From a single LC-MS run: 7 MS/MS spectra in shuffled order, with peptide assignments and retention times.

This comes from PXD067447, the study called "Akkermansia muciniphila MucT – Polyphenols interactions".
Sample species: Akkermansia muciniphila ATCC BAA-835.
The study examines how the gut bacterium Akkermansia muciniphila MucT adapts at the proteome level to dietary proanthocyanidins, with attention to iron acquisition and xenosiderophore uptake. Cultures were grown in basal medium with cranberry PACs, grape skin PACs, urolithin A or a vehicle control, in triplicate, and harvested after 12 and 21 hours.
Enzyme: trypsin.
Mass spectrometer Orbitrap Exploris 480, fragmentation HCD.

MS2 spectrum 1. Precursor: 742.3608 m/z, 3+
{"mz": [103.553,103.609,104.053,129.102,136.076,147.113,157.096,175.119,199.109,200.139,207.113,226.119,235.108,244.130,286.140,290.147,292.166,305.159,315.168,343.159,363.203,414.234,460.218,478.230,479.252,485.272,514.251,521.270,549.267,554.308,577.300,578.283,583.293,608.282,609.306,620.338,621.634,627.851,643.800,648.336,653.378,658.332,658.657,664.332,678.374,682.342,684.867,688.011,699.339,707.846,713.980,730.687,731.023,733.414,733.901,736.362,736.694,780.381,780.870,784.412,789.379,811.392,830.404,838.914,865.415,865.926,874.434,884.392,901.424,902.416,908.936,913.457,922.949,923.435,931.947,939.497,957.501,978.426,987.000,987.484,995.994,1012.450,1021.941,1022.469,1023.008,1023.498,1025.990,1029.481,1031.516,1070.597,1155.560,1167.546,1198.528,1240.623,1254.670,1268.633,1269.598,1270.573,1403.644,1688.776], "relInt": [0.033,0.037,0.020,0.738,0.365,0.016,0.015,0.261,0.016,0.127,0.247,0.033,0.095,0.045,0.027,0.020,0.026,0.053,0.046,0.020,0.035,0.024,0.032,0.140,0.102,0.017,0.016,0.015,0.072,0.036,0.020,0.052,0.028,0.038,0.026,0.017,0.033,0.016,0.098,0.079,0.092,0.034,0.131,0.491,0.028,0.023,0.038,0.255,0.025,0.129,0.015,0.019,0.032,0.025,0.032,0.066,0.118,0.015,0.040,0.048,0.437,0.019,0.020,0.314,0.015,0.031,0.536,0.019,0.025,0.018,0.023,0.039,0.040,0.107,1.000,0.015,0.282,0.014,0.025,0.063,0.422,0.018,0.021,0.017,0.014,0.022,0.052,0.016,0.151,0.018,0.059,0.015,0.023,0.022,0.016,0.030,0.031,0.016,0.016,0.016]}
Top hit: YAKDAVYKAWQYEYRDR (good, 90%)
Assigned peaks:
mz,ion
175.119,y1+
290.147,y2+
609.306,y4+
305.159,y4++
901.424,y6+
1029.481,y7+
608.282,y8++
643.800,y9++
707.846,y10++
789.379,y11++
838.914,y12++
874.434,y13++
931.947,y14++
621.634,y14+++
995.994,y15++
664.332,y15+++
1031.516,y16++
688.011,y16+++
235.108,b2+
363.203,b3+
478.230,b4+
549.267,b5+
648.336,b6+
811.392,b7+
939.497,b8+
1025.990,b16++
884.392,y6-NH3+
1012.450,y7-NH3+
1198.528,y8-NH3+
699.339,y10-NH3++
780.381,y11-H2O++
780.870,y11-NH3++
830.404,y12-NH3++
865.926,y13-NH3++
922.949,y14-H2O++
923.435,y14-NH3++
987.484,y15-NH3++
1023.008,y16-NH3++
460.218,b4-H2O+
207.113,a2+
521.270,a5+
620.338,a6+
736.362,parent-H2O+++
736.694,parent-NH3+++
200.139,internal-AK
244.130,internal-KD
286.140,internal-DAV
292.166,internal-YK
315.168,internal-AKD
414.234,internal-KDAV
136.076,immonium Y
Likely interfering peptide: RGTPAAVMENQIPEEVKEAR, 3+, precursor 742.38. Ions: b6+ 554.308, b7+ 653.378, b8+ 784.412, b9+ 913.457, y8+ 957.501, b11+ 1155.560
Eluted at 24.7 min

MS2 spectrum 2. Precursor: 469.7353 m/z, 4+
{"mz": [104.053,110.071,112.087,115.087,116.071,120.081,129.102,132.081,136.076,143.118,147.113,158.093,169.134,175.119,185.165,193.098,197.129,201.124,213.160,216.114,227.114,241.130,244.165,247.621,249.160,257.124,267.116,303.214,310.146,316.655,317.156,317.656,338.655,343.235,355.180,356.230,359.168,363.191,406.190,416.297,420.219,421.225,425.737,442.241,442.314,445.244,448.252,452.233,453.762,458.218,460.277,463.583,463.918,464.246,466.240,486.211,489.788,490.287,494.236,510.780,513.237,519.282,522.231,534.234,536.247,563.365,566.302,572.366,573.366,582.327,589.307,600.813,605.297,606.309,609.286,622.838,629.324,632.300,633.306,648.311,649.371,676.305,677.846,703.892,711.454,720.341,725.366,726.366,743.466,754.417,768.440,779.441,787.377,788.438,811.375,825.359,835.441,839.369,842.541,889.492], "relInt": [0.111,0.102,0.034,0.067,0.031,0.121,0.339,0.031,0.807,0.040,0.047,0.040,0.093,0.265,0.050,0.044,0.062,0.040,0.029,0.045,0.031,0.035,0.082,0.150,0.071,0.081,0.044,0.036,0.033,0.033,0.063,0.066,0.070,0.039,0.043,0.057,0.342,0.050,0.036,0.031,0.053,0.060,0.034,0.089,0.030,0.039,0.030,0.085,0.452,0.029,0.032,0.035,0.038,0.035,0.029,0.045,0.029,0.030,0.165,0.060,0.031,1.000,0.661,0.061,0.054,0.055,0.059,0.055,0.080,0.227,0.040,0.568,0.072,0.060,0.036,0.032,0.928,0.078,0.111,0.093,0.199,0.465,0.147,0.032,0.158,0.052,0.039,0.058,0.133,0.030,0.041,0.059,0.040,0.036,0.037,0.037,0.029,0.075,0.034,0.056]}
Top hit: SRDYPGYMTRPYTIR (firm, 99%)
Assigned peaks:
mz,ion
175.119,y1+
649.371,y5+
453.762,y7++
519.282,y8++
600.813,y9++
629.324,y10++
677.846,y11++
452.233,y11+++
359.168,b3+
522.231,b4+
310.146,b5++
676.305,b6+
338.655,b6++
839.369,b7+
158.093,y1-NH3+
788.438,y6-NH3+
889.492,y7-NH3+
445.244,y7-NH3++
227.114,b2-NH3+
494.236,a4+
648.311,a6+
811.375,a7+
104.053,immonium M
112.087,immonium R-NH3
136.076,immonium Y
Eluted at 21.9 min

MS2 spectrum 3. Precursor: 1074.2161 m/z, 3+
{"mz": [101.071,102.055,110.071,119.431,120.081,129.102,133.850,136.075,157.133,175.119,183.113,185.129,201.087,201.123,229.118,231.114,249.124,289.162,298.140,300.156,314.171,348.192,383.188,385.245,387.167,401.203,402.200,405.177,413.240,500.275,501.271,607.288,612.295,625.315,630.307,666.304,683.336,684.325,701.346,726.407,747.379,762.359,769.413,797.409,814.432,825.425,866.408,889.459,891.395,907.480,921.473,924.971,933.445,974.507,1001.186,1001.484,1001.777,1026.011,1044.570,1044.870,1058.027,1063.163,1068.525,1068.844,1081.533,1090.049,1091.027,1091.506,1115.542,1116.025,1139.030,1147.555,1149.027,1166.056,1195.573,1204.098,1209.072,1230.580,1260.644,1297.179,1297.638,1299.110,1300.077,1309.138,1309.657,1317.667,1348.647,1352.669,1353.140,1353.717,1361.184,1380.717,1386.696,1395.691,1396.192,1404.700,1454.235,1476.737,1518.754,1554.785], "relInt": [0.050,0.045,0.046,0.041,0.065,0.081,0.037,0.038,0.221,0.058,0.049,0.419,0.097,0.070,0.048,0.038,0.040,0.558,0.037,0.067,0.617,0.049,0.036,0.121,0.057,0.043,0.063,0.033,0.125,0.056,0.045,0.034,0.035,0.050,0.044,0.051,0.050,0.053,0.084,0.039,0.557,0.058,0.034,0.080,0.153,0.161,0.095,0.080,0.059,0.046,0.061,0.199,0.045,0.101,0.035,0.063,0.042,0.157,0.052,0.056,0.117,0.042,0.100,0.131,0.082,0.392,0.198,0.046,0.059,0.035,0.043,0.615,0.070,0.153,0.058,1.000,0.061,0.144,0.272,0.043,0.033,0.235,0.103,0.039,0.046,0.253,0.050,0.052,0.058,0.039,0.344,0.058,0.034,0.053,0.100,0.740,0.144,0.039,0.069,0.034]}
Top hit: LAEVSSNIIDQCVAQGVPFGREYGGLLDNR (good, 90%)
Assigned peaks:
mz,ion
175.119,y1+
289.162,y2+
907.480,y8+
625.315,y11++
747.379,y13++
825.425,y15++
889.459,y16++
924.971,y17++
974.507,y18++
1026.011,y19++
1090.049,y20++
1147.555,y21++
1204.098,y22++
1260.644,y23++
1317.667,y24++
1361.184,y25++
1404.700,y26++
1454.235,y27++
1518.754,y28++
185.129,b2+
314.171,b3+
413.240,b4+
500.275,b5+
701.346,b7+
814.432,b8+
1352.669,b26++
387.167,y3-NH3+
1476.737,y13-NH3+
1081.533,y20-NH3++
1139.030,y21-NH3++
1195.573,y22-NH3++
1309.138,y24-NH3++
1395.691,y26-H2O++
1396.192,y26-NH3++
683.336,b7-H2O+
684.325,b7-NH3+
797.409,b8-NH3+
1230.580,b23-NH3++
157.133,a2+
385.245,a4+
1068.525,parent-NH3+++
201.087,internal-AE
201.123,internal-EV-CO
229.118,internal-EV
300.156,internal-AEV
402.200,internal-SSNI
101.071,immonium Q
102.055,immonium E
120.081,immonium F
136.075,immonium Y
Eluted at 46.7 min

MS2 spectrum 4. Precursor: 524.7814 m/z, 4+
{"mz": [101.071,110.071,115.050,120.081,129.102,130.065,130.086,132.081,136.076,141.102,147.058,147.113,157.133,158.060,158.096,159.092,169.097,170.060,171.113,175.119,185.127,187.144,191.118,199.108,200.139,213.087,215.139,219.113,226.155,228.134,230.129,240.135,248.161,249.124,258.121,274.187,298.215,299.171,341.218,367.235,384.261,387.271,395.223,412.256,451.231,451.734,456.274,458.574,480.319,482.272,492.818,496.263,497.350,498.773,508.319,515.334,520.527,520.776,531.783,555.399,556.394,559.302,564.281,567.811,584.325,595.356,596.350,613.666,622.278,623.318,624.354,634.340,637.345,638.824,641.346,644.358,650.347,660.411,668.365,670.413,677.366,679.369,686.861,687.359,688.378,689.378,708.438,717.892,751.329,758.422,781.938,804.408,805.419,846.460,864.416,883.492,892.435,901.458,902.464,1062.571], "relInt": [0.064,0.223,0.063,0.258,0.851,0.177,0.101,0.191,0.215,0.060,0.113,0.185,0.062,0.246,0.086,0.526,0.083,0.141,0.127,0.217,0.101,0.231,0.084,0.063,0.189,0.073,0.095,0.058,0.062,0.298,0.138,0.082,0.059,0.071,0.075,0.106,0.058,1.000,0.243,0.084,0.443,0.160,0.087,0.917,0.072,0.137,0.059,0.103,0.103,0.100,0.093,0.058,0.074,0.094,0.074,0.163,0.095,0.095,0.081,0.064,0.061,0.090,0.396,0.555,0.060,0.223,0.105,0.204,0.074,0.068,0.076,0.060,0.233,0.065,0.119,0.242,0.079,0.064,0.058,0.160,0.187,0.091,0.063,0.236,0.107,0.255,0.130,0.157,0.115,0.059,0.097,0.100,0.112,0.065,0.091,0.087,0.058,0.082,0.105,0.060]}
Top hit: WAFEKFPKAADKLGTQMK (firm, 99%)
Assigned peaks:
mz,ion
147.113,y1+
564.281,y5+
677.366,y6+
496.263,y9++
1062.571,y10+
531.783,y10++
644.358,y12++
717.892,y13++
781.938,y14++
846.460,y15++
613.666,y16+++
637.345,y17+++
258.121,b2+
129.102,y1-H2O+
130.086,y1-NH3+
230.129,a2+
520.527,parent-NH3++++
101.071,immonium Q
120.081,immonium F
159.092,immonium W
520.776,parent-NH3++++ 13C
Eluted at 26.6 min

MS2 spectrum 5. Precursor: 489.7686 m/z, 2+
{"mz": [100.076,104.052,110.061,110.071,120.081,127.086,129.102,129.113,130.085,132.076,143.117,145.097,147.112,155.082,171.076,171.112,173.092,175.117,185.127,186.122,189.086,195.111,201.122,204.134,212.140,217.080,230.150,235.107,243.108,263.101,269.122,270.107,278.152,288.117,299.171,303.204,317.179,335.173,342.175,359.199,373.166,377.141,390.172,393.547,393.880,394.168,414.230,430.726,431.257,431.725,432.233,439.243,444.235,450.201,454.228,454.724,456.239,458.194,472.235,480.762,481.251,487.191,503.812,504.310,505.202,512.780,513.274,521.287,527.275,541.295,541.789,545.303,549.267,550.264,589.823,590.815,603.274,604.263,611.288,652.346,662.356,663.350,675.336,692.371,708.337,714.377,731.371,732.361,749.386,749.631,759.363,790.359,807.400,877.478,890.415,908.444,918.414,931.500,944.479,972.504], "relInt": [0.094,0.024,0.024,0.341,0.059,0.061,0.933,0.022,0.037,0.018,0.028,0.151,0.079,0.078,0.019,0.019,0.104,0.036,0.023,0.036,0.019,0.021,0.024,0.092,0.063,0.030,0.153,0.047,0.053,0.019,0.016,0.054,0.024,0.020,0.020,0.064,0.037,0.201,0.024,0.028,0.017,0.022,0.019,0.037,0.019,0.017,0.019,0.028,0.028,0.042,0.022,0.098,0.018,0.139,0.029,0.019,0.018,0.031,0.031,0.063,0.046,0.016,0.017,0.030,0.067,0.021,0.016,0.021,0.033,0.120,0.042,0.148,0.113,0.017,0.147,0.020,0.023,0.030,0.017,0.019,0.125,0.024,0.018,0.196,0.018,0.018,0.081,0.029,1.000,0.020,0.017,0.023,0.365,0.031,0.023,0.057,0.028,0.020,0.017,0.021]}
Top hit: TKSLVDGMK (firm, 99%)
Assigned peaks:
mz,ion
147.112,y1+
278.152,y2+
335.173,y3+
450.201,y4+
549.267,y5+
662.356,y6+
749.386,y7+
877.478,y8+
439.243,y8++
230.150,b2+
317.179,b3+
129.102,y1-H2O+
130.085,y1-NH3+
731.371,y7-H2O+
732.361,y7-NH3+
430.726,y8-NH3++
212.140,b2-H2O+
299.171,b3-H2O+
480.762,parent-H2O++
481.251,parent-NH3++
104.052,immonium M
Eluted at 12.6 min

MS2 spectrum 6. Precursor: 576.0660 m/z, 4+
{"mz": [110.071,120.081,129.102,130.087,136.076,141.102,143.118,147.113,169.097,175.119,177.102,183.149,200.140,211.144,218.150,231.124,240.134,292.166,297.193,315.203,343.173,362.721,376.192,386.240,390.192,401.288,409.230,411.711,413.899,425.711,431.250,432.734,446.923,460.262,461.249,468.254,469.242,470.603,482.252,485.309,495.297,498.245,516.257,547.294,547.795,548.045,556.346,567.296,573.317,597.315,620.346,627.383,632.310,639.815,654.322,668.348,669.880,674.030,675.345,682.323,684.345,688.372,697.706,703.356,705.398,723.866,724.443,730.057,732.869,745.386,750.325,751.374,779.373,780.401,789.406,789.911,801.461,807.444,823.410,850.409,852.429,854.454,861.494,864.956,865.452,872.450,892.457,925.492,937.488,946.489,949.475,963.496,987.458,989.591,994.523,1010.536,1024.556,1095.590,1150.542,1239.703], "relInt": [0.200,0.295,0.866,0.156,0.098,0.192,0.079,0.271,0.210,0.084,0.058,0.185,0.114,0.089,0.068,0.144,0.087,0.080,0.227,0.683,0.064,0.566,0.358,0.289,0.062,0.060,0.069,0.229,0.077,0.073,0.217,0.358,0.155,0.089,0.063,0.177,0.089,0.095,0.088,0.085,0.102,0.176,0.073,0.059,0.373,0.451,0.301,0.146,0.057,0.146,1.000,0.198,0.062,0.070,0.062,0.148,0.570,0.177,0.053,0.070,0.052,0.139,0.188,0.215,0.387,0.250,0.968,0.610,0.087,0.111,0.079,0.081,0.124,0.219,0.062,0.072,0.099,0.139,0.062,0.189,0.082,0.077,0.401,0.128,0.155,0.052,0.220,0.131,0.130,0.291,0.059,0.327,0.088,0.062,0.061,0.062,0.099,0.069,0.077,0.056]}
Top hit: LPAKYDGFAVSYKHPAAVAPAK (firm, 99%)
Assigned peaks:
mz,ion
147.113,y1+
218.150,y2+
315.203,y3+
386.240,y4+
485.309,y5+
556.346,y6+
627.383,y7+
724.443,y8+
362.721,y8++
861.494,y9+
431.250,y9++
989.591,y10+
495.297,y10++
620.346,y12++
413.899,y12+++
669.880,y13++
446.923,y13+++
705.398,y14++
470.603,y14+++
807.444,y16++
864.956,y17++
946.489,y18++
1010.536,y19++
674.030,y19+++
697.706,y20+++
730.057,y21+++
547.795,y21++++
211.144,b2+
688.372,b6+
745.386,b7+
892.457,b8+
963.496,b9+
482.252,b9++
789.406,b14++
129.102,y1-H2O+
130.087,y1-NH3+
200.140,y2-H2O+
297.193,y3-H2O+
937.488,y18-H2O++
780.401,b14-H2O++
183.149,a2+
141.102,internal-PA-CO
169.097,internal-PA
240.134,internal-PAA
292.166,internal-KY
516.257,internal-SYKH
110.071,immonium H
120.081,immonium F
136.076,immonium Y
548.045,y21++++ 13C
789.911,b14++ 13C
865.452,y17++ 13C
Eluted at 21.5 min

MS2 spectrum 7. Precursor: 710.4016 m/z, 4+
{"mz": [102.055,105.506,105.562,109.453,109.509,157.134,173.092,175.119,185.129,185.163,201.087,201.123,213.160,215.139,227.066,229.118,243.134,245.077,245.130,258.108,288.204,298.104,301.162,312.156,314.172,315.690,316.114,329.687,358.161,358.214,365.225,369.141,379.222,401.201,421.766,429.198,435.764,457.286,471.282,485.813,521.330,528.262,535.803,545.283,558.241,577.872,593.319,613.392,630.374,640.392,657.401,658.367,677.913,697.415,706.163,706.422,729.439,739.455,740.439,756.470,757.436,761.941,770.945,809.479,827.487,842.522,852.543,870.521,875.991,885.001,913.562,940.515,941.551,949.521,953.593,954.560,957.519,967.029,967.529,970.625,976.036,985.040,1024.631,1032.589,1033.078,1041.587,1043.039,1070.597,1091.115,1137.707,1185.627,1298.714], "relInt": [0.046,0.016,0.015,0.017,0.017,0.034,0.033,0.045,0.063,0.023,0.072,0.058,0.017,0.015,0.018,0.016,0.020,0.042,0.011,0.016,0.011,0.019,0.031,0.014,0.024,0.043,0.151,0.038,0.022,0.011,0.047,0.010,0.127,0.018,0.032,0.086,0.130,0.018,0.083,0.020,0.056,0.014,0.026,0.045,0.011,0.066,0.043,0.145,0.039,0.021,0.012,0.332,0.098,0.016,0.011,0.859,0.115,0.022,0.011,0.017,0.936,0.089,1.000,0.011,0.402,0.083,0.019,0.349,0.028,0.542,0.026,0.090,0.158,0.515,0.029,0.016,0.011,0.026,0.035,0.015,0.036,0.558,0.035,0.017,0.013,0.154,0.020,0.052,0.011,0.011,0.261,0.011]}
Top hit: SGRPFLVIAEDIEGEALATLVVNRLR (firm, 99%)
Assigned peaks:
mz,ion
175.119,y1+
288.204,y2+
970.625,y8+
485.813,y8++
521.330,y9++
577.872,y10++
613.392,y11++
677.913,y12++
706.422,y13++
770.945,y14++
827.487,y15++
885.001,y16++
949.521,y17++
985.040,y18++
1041.587,y19++
1091.115,y20++
301.162,b3+
545.283,b5+
658.367,b6+
329.687,b6++
757.436,b7+
379.222,b7++
870.521,b8+
435.764,b8++
941.551,b9+
471.282,b9++
1070.597,b10+
535.803,b10++
1185.627,b11+
593.319,b11++
1298.714,b12+
640.392,y5-NH3+
739.455,y6-NH3+
852.543,y7-NH3+
953.593,y8-NH3+
1024.631,y9-NH3+
1137.707,y10-NH3+
697.415,y13-H2O++
761.941,y14-H2O++
875.991,y16-H2O++
940.515,y17-H2O++
976.036,y18-H2O++
1033.078,y19-NH3++
528.262,b5-NH3+
630.374,a6+
729.439,a7+
842.522,a8+
913.562,a9+
157.134,internal-IA-CO
173.092,internal-AT
185.129,internal-IA
185.163,internal-LV-CO
201.087,internal-AE
201.123,internal-DI-CO
213.160,internal-LV
215.139,internal-TL
227.066,internal-ED-H2O
229.118,internal-DI
243.134,internal-IE
245.077,internal-ED
245.130,internal-PF
258.108,internal-GEA
298.104,internal-AED-H2O
314.172,internal-IAE
316.114,internal-AED
358.161,internal-EDI
358.214,internal-PFL
429.198,internal-IAED
102.055,immonium E
Eluted at 56.0 min